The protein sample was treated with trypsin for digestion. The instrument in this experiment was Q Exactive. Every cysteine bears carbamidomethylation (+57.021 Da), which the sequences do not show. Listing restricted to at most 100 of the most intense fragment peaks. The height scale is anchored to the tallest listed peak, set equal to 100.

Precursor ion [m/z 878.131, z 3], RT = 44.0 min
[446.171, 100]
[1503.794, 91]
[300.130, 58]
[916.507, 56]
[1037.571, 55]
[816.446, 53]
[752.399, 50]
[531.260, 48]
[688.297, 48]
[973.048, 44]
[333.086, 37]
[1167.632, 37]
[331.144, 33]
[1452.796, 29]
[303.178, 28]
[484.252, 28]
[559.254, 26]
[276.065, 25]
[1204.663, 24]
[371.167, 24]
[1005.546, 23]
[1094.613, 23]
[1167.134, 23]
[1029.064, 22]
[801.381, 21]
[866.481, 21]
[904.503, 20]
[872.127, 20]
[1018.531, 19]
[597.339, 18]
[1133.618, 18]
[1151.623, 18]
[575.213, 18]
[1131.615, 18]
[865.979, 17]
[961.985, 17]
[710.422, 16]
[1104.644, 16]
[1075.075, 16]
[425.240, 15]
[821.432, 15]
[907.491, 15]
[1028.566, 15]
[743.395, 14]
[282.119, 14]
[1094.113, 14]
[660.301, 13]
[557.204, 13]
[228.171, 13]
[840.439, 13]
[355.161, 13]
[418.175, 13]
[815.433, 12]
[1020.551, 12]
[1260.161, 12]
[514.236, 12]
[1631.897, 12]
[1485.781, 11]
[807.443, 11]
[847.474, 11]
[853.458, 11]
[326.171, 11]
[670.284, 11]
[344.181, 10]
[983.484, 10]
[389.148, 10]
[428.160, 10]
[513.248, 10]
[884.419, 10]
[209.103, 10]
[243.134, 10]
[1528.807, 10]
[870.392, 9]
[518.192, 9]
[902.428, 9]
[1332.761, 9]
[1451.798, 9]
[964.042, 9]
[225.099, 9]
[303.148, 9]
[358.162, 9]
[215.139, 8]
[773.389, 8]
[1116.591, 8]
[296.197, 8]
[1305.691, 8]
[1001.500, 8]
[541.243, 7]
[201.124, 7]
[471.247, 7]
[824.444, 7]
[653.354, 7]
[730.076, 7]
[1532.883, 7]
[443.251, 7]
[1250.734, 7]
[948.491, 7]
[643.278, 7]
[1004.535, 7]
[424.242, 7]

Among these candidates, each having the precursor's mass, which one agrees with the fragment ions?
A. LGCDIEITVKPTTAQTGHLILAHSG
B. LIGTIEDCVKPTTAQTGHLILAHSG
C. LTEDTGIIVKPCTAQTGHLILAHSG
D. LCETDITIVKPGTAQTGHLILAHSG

Answer: A

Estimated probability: 0.99
Fragment assignments:
m/z 446.171: b4
m/z 1503.794: y15
m/z 300.130: y3
m/z 916.507: y18 2+
m/z 1037.571: y20 2+
m/z 816.446: y16 2+
m/z 752.399: y15 2+
m/z 531.260: a5
m/z 688.297: b6
m/z 973.048: y19 2+
m/z 333.086: int. GCD
m/z 1167.632: b22 2+ isotope
m/z 331.144: b3
m/z 484.252: y5
m/z 559.254: b5
m/z 276.065: int. CD
m/z 371.167: y4
m/z 1005.546: y10
m/z 1094.613: y21 2+ isotope
m/z 1167.134: b22 2+
m/z 1029.064: y20-NH3 2+
m/z 801.381: b7
m/z 866.481: y17 2+ isotope
m/z 904.503: y9
m/z 872.127: precursor-H2O 3+
m/z 1018.531: b19 2+
m/z 597.339: y6
m/z 1133.618: y11
m/z 1151.623: y22 2+
m/z 1131.615: b21 2+
m/z 865.979: y17 2+
m/z 961.985: b18 2+
m/z 710.422: y7
m/z 1075.075: b20 2+
m/z 821.432: y23 3+
m/z 907.491: y18-H2O 2+
m/z 1028.566: y20-H2O 2+
m/z 743.395: y15-H2O 2+
m/z 282.119: y3-H2O
m/z 1094.113: y21 2+
m/z 660.301: a6
m/z 228.171: int. VK
m/z 840.439: y24 3+
m/z 418.175: a4
m/z 1260.161: y24 2+
m/z 1631.897: y16
m/z 1485.781: y15-H2O
m/z 807.443: y16-H2O 2+
m/z 847.474: y8
m/z 326.171: int. EIT-H2O
m/z 670.284: b6-H2O
m/z 344.181: int. EIT
m/z 983.484: b9-H2O
m/z 389.148: int. CDI
m/z 428.160: b4-H2O
m/z 884.419: b8-H2O
m/z 209.103: int. AH
m/z 243.134: int. IE
m/z 518.192: int. CDIE
m/z 902.428: b8
m/z 964.042: y19-H2O 2+
m/z 225.099: int. HS
m/z 303.148: a3
m/z 358.162: int. DIE
m/z 215.139: int. IT
m/z 773.389: a7
m/z 1116.591: y11-NH3
m/z 1305.691: y13
m/z 1001.500: b9
m/z 541.243: b5-H2O
m/z 201.124: int. TV
m/z 471.247: int. DIEI
m/z 653.354: y13 2+
m/z 443.251: int. EITV
m/z 424.242: y8 2+